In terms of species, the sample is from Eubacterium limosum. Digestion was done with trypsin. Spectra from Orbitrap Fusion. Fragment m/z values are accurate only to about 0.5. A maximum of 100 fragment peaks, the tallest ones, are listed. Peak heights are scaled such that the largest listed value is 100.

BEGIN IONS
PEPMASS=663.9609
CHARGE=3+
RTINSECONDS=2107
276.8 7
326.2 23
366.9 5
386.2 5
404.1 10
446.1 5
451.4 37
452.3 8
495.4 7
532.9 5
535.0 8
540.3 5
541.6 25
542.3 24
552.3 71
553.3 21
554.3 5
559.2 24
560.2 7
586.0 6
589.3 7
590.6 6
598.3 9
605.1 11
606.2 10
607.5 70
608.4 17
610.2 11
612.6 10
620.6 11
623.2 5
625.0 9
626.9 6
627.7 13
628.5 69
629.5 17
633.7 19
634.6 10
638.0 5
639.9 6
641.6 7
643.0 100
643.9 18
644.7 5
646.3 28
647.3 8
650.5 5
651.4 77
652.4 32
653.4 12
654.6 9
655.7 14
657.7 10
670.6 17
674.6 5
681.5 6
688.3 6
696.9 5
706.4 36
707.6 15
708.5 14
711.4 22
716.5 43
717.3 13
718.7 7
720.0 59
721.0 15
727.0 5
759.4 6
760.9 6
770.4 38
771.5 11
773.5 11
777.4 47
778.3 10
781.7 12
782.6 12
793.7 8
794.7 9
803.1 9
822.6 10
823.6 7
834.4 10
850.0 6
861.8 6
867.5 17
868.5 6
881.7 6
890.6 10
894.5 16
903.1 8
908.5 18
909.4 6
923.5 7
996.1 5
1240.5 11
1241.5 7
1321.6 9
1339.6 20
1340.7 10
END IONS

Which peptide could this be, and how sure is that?
GGDDTLFAMC[Carbamidomethyl]DGVVTFER, 99%

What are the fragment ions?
[(451.4, "y3"), (552.3, "y4"), (276.8, "y4^2"), (651.4, "y5"), (607.5, "y10^2"), (643.0, "y11^2"), (716.5, "y12^2"), (446.1, "b5"), (559.2, "b6"), (706.4, "b7"), (777.4, "b8"), (535.0, "b10^2"), (1240.5, "b12"), (1339.6, "b13"), (670.6, "b13^2"), (720.0, "b14^2"), (770.4, "b15^2"), (532.9, "y9-18^2"), (688.3, "b7-18"), (759.4, "b8-18"), (1321.6, "b13-18"), (908.5, "b9 or b17^2"), (452.3, "y3+i"), (553.3, "y4+i"), (560.2, "b6+i"), (652.4, "y5+i"), (707.6, "b7+i"), (778.3, "b8+i"), (1241.5, "b12+i"), (1340.7, "b13+i")]

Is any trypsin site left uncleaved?
The peptide contains none.